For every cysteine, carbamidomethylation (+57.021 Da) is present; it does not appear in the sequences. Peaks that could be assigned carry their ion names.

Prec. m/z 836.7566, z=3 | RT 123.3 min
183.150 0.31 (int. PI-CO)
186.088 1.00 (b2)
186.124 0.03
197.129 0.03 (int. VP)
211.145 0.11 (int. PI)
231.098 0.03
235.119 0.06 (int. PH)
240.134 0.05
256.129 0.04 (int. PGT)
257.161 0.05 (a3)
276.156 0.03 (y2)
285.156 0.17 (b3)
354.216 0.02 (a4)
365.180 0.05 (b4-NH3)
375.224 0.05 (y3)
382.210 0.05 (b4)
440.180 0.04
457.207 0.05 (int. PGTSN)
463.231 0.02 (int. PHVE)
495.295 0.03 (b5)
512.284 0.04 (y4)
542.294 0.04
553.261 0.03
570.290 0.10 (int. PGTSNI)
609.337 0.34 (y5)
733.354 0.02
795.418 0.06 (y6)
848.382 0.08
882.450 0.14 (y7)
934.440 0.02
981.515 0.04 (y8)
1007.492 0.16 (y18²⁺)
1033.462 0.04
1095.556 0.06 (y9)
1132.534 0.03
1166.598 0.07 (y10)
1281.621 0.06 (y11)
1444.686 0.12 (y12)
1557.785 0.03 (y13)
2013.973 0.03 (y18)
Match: ANVPIPGTSNIYDANVSWPHVEK
P(correct): 99%
Alternatives: n/a
Monoisotopic mass: 2507.2445 Da; Precursor error: +1.4 ppm; Matched intensity: 89%; From protein: Uncharacterized protein (LtaPh_3300100, A0A640KW45); Protein's organism: Leishmania tarentolae; Measured neutral mass: 2507.248 Da; Order not shown by the fragments: A1-N2, P6-N10, E22-K23

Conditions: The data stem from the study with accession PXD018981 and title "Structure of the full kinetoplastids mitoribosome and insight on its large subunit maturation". The study covers Leishmania tarentolae and Trypanosoma cruzi cruzi. The peptides come from proteins digested with trypsin. Instrument for these spectra: Q Exactive.